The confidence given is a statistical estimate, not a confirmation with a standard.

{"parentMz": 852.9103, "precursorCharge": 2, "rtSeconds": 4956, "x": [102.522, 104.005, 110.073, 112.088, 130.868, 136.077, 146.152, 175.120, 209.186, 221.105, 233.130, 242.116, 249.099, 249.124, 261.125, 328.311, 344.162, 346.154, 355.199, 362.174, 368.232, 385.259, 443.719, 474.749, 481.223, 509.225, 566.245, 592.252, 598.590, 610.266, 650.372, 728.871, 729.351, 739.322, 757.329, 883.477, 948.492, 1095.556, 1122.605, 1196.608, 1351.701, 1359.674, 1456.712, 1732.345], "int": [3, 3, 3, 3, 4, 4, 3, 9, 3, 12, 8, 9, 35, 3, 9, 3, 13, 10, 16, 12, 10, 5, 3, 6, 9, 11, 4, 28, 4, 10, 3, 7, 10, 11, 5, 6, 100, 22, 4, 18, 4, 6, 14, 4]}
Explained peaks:
948.492 y10
249.099 b2
592.252 b5-H2O
1095.556 y11
1196.608 y12
1456.712 y14
344.162 internal-PYT-H2O
362.174 internal-PYT
221.105 a2
739.322 b6-H2O
610.266 b5
346.154 b3
175.120 y1
261.125 internal-PY
233.130 internal-PY-CO
728.871 y14++
1359.674 y13
474.749 y10++
757.329 b6
136.077 imm Y
650.372 y6
249.124 internal-TF
112.088 imm R-NH3
110.073 imm H
Peptide call: (pyro)-QHPYTFPGGSGTVFAR, 90%
Precursor error: +0.3 ppm | Explained intensity: 75% | Cleavages seen: 7 of 15 | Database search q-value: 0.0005 | Source protein: Polypeptide N-acetylgalactosaminyltransferase 2 (GALNT2, Q10471) | Location: 364-379 | Precursor neutral mass: 1703.806 Da

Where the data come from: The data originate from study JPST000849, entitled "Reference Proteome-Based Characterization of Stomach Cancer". The specimen is from Homo sapiens. Cleaved with trypsin. Acquisition details: instrument Q Exactive, fragmentation HCD.